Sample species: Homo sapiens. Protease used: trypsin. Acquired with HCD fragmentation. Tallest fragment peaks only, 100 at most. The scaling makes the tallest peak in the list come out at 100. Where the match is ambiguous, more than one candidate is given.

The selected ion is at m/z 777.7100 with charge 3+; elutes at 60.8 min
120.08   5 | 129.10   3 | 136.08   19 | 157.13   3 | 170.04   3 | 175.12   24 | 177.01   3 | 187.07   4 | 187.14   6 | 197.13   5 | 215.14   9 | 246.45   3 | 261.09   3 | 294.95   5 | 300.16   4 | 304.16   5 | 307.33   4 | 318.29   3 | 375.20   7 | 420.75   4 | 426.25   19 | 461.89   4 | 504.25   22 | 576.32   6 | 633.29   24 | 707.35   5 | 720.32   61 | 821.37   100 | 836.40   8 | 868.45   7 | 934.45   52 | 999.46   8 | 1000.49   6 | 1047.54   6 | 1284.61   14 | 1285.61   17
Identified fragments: 120.08: immonium F; 136.08: immonium Y; 175.12: y1+; 187.07: internal GE; 187.14: internal IT-CO; 197.13: internal IT-H2O; 215.14: internal IT; 261.09: internal ME; 300.16: internal GEI; 304.16: y2+; 375.20: y3+; 504.25: y4+; 576.32: b5+; 633.29: y5+; 720.32: y6+; 821.37: y7+; 836.40: b7+; 934.45: y8+; 999.46: b8+; 1047.54: y9+; 1284.61: b11+; 1285.61: b11+ isotope
Top candidate: KNSFVMEYVGEIITSEEAER (prob. 99%)
Theoretical neutral mass: 2330.1100 Da; Precursor neutral mass: 2330.108 Da; Residues whose order the peaks leave open: K1-V5, M6-E7, V9-E11